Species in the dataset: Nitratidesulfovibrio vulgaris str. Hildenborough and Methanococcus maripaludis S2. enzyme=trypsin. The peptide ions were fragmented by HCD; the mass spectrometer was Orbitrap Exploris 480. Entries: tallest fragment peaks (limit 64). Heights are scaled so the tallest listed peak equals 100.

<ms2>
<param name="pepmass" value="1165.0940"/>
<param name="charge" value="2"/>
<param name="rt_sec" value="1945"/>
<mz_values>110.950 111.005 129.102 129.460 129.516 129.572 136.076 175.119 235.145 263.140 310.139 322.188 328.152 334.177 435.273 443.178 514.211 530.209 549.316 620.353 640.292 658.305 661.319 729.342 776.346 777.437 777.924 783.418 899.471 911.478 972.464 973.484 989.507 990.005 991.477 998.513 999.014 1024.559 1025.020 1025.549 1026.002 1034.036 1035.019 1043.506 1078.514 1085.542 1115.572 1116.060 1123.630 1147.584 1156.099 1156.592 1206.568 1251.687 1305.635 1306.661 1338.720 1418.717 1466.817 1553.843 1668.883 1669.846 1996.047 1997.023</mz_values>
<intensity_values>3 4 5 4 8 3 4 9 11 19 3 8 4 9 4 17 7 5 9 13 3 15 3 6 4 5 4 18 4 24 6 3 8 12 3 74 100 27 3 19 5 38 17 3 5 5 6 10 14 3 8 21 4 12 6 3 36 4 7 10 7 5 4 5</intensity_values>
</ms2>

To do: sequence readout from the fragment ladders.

At charge 2+, a precursor m/z of 1165.0940 gives a neutral mass of 2328.173 Da.

y series, reading in from the C-terminus, initial value water plus a proton (19.018):
y1 175.119: +156.101 = R
y2 322.188: +147.069 = F
y3 435.273: +113.085 = L/I
y4 549.316: +114.043 = N
y5 620.353: +71.037 = A
y6 783.418: +163.065 = Y
y7 911.478: +128.060 = Q
y8 1024.559: +113.081 = L/I
y9 1123.630: +99.071 = V
y10 1251.687: +128.057 = Q
y11 1338.720: +87.033 = S
y12 1466.817: +128.097 = K
y13 1553.843: +87.026 = S
y14 1668.883: +115.040 = D
Gap between the last y ion and the whole peptide (MH+): 660.30 = unidentified residues

b fragments, read from the N-terminus, starting with one proton (1.007):
b2 263.140: +262.133 = a gap consistent with V + Y
b3 334.177: +71.037 = A
b? 661.319: +327.142 = unidentified residues
b? 776.346: +115.027 = D
b? 991.477: +215.131 = a gap consistent with K + S
b? 1078.514: +87.037 = S
b? 1206.568: +128.054 = Q
b? 1305.635: +99.067 = V
b? 1418.717: +113.082 = L/I

Reading, N- to C-terminus: <gap 262.133>A<gap 327.142>DSKSQVLQYANLFR (unresolved stretches are given as masses). I and L are not distinguished.

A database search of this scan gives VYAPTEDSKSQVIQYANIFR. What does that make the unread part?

262.133 Da is VY, whose residues add up to 262.132.
327.142 Da is PTE, whose residues add up to 327.143.
The whole peptide comes to 2328.175 Da, against 2328.173 measured.

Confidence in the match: very high
Annotated peaks:
175.119	y(1)
322.188	y(2)
435.273	y(3)
549.316	y(4)
620.353	y(5)
783.418	y(6)
911.478	y(7)
1024.559	y(8)
1123.630	y(9)
1251.687	y(10)
1338.720	y(11)
1466.817	y(12)
1553.843	y(13)
1668.883	y(14)
899.471	y(15)++
998.513	y(17)++
1034.036	y(18)++
1115.572	y(19)++
263.140	b(2)
334.177	b(3)
661.319	b(6)
776.346	b(7)
991.477	b(9)
1078.514	b(10)
1206.568	b(11)
1305.635	b(12)
1418.717	b(13)
989.507	y(17)-H2O++
990.005	y(17)-NH3++
1025.020	y(18)-H2O++
235.145	a(2)
1156.099	precursor-H2O++
1156.592	precursor-NH3++
310.139	int. PTE-H2O
328.152	int. PTE
443.178	int. PTED
530.209	int. PTEDS
658.305	int. PTEDSK
136.076	Y immonium
999.014	y(17)++ M+1